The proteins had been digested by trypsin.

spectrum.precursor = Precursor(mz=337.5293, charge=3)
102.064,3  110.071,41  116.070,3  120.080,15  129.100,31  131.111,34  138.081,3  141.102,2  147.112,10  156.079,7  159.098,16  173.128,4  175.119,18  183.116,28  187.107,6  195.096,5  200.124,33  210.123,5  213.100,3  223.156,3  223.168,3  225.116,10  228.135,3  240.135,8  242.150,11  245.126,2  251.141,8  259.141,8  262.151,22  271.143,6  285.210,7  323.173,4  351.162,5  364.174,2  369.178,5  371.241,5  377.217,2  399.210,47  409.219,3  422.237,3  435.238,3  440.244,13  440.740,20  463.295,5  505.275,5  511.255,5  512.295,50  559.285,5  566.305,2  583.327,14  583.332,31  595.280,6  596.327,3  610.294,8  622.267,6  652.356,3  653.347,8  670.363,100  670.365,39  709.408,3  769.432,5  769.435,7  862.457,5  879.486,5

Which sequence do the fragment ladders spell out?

Precursor m/z 337.5293, charge 3+, neutral mass 1009.566 Da.

y fragments, read from the C-terminus, starting with one water and one proton (19.018):
y1 175.119: +156.101 = R
y2 262.151: +87.032 = S
y3 399.210: +137.059 = H
y4 512.295: +113.085 = L/I
y5 583.332: +71.037 = A
y6 670.363: +87.031 = S
y7 769.432: +99.069 = V
Between the last y ion and the whole peptide (MH+): 241.14 = a gap consistent with L/I + Q

Putting the steps together: {241.14}VSALHSR. This is not a full sequence. Mass does not tell L from I, so L stands for either.

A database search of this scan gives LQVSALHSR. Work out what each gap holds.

- LQ: calculated 241.143, observed 241.14
Its calculated mass is 1009.567 Da, and the precursor gives 1009.566.

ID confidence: 99%
Matched peaks:
m/z 110.07: imm(H)
m/z 175.12: y1
m/z 187.11: VS internal
m/z 228.14: QV internal
m/z 242.15: b2
m/z 245.13: y2-NH3
m/z 262.15: y2
m/z 399.21: y3
m/z 409.22: SALH internal
m/z 440.24: y8-H2O++
m/z 440.74: y8-NH3++
m/z 512.30: y4
m/z 566.31: y5-NH3
m/z 583.33: y5
m/z 652.36: y6-H2O
m/z 670.36: y6
m/z 769.43: y7
m/z 879.49: y8-H2O